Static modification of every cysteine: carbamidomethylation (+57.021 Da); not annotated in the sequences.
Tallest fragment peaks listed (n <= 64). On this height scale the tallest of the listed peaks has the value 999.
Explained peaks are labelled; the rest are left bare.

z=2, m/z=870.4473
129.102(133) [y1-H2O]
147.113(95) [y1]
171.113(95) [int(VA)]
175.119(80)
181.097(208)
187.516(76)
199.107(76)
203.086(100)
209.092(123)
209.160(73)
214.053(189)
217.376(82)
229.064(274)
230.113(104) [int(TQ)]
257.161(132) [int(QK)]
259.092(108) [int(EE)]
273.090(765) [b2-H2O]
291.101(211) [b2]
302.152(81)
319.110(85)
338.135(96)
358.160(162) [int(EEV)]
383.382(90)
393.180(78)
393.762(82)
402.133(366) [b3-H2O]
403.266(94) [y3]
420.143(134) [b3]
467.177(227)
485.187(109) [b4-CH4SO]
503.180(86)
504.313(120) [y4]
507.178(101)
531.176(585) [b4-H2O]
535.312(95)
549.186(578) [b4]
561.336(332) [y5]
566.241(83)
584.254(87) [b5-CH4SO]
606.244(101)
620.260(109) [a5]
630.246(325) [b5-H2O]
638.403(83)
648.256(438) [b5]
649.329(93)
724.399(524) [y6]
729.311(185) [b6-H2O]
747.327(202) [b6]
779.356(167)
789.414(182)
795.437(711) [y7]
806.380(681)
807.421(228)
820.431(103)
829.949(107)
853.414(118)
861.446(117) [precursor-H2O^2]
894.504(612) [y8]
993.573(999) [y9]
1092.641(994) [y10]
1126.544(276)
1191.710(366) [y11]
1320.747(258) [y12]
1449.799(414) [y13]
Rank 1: [Acetyl]-TM[Oxidation]EEVVVVAYGTQKK
ID confidence: 75%
Neutral mass: 1738.880 Da

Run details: The specimen is from Prevotella intermedia ATCC 25611 = DSM 20706. Sample conditions: strain: ATCC 25611; medium: brain-heart infusion and tryptic soy broth with hemin, vitamin K and cysteine; time: 24 h growth. The peptides result from digestion with trypsin. Which instrument? Orbitrap Fusion Lumos.